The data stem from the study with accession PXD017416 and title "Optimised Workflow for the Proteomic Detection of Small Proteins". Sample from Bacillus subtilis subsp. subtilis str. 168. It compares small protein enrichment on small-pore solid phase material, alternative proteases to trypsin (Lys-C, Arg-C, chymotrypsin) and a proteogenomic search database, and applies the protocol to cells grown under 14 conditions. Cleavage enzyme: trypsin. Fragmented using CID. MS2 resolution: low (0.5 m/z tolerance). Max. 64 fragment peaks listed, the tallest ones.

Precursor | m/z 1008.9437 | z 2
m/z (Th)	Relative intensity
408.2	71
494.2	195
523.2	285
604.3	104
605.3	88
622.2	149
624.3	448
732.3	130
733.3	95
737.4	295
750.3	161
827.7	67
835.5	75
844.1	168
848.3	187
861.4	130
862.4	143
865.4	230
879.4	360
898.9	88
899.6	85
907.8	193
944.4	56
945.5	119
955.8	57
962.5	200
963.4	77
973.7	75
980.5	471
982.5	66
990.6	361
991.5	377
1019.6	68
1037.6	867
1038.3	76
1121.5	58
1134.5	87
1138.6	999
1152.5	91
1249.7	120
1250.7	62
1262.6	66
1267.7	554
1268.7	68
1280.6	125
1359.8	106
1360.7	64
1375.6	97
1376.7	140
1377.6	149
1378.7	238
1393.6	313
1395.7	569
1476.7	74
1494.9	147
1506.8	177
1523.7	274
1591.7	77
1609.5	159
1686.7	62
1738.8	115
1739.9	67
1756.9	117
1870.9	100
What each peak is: 408.2 -> y3, 523.2 -> y4, 624.3 -> y5, 737.4 -> y6, 865.4 -> y7, 980.5 -> y8, 1037.6 -> y9, 1138.6 -> y10, 1267.7 -> y11, 1395.7 -> y12, 1523.7 -> y13, 1686.7 -> y14, 844.1 -> y14^2+, 907.8 -> y15^2+, 494.2 -> b4, 622.2 -> b5, 750.3 -> b6, 879.4 -> b7, 1152.5 -> b10, 1280.6 -> b11, 1393.6 -> b12, 1609.5 -> b14, 1756.9 -> b15, 1870.9 -> b16, 1121.5 -> y10-17, 1249.7 -> y11-18, 1377.6 -> y12-18, 1378.7 -> y12-17, 1506.8 -> y13-17, 898.9 -> y15-18^2+, 604.3 -> b5-18, 732.3 -> b6-18, 861.4 -> b7-18, 862.4 -> b7-17, 1134.5 -> b10-18, 1262.6 -> b11-18, 1375.6 -> b12-18, 1376.7 -> b12-17, 1476.7 -> b13-18, 1591.7 -> b14-18, 1738.8 -> b15-18, 962.5 -> y8-18 or b8-18, 1250.7 -> y11-18 13C, 1268.7 -> y11 13C, 1739.9 -> b15-18 13C
Sequence: SDQYQQETGDQLTDFNK
Conf.: confident, 99%
Other candidates: -
PTMs: none
Theoretical neutral mass: 2015.8708 Da
Error: +1.0 ppm
Share of listed intensity explained: 81%
Bond coverage: 15 of 16
Source protein: NH(3)-dependent NAD(+) synthetase (nadE, P08164)
Position in protein: 116-132
Precursor neutral mass: 2015.873 Da
Specificity: one end was not made by the enzyme
Residues whose order the peaks leave open: S1-D2